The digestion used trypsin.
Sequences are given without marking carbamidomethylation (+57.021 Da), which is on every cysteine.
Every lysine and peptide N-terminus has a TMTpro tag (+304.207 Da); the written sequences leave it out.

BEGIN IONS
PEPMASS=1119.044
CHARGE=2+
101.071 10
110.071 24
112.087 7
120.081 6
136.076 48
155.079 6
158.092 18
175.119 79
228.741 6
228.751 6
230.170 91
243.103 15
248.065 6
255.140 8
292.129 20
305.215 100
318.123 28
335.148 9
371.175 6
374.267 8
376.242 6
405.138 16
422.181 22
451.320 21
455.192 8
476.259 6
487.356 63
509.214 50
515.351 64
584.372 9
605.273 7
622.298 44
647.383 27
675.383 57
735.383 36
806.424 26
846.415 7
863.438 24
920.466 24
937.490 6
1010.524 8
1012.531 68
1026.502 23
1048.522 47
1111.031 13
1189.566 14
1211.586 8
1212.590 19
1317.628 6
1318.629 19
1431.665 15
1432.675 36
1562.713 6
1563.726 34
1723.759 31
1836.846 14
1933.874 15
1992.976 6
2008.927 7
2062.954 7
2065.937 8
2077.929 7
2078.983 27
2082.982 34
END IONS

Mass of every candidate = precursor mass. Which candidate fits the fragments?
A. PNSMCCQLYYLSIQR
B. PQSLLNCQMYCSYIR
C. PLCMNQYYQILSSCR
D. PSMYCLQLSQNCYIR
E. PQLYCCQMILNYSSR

Answer: C, PLCMNQYYQILSSCR. The b and y ion matches total 2 for A, 2 for B, 19 for C, 2 for D and 2 for E.

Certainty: 99%
Marked peaks: 101.071 (imm Q); 112.087 (imm R-NH3); 136.076 (imm Y); 158.092 (y1-NH3); 175.119 (y1); 292.129 (internal QY); 305.215 (intact tag); 318.123 (y2-NH3); 335.148 (y2); 422.181 (y3); 455.192 (internal QYY); 487.356 (a2); 509.214 (y4); 515.351 (b2); 605.273 (y5-NH3); 622.298 (y5); 647.383 (a3); 675.383 (b3); 735.383 (y6); 806.424 (b4); 846.415 (y7-NH3); 863.438 (y7); 920.466 (b5); 1026.502 (y8); 1048.522 (b6); 1189.566 (y9); 1211.586 (b7); 1317.628 (y10); 1431.665 (y11); 1562.713 (y12); 2062.954 (b14)